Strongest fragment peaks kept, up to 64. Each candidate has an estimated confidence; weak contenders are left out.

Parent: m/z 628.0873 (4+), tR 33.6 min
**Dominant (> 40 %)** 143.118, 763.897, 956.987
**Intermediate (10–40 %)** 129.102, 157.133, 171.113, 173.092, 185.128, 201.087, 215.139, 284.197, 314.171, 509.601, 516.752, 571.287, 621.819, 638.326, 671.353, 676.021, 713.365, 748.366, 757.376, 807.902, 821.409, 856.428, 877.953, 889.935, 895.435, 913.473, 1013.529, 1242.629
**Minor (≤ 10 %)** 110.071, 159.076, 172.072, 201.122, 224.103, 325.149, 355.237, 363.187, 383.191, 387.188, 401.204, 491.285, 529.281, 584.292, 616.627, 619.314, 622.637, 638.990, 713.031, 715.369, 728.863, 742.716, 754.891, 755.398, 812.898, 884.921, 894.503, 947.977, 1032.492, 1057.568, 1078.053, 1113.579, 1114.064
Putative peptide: GLIAEISALDPEDKYGFAKKSEK - 0.99
Formula: C113H181N27O37; Error: +3.6 ppm; Bond coverage: 14 of 22; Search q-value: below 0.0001; Source protein: Thioredoxin domain (Amuc_1841, B2UN47); Protein's organism: Akkermansia muciniphila
Assigned peaks: y3 363.187, y4 491.285, y8 894.503, y9 1057.568, y12^2 715.369, y13^2 763.897, y13^3 509.601, y14^2 821.409, y15^2 877.953, y16^2 913.473, y17^2 956.987, y17^3 638.326, y18^2 1013.529, y18^3 676.021, y19^2 1078.053, y20^3 742.716, b2 171.113, b3 284.197, b4 355.237, y1-18 129.102, y3-18^2 173.092, y13-18^2 754.891, y14-17^2 812.898, y17-18^2 947.977, a2 143.118, internal IA-28 157.133, internal SA 159.076, internal IA 185.128, internal AE 201.087, internal IS 201.122, internal IAE 314.171, internal SALD 387.188, internal AEIS 401.204, y13-18^2 13C 755.398
Another precursor seems to contribute: NGPTGDVPLHFEAELMR, 3+, precursor 628.31. Ions: b2 172.072, y6 748.366, y7 895.435, y8 1032.492, y10 1242.629

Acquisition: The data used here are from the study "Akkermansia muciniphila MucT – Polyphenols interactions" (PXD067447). Sampled organism(s): Akkermansia muciniphila ATCC BAA-835. Sample details: strain: MucT (ATCC BAA-835); material: cells; medium: basal medium; treatment: vehicle control; time: 21 h. Proteins were cut into peptides with trypsin. The peptide ions were fragmented by HCD; the mass spectrometer was Orbitrap Exploris 480.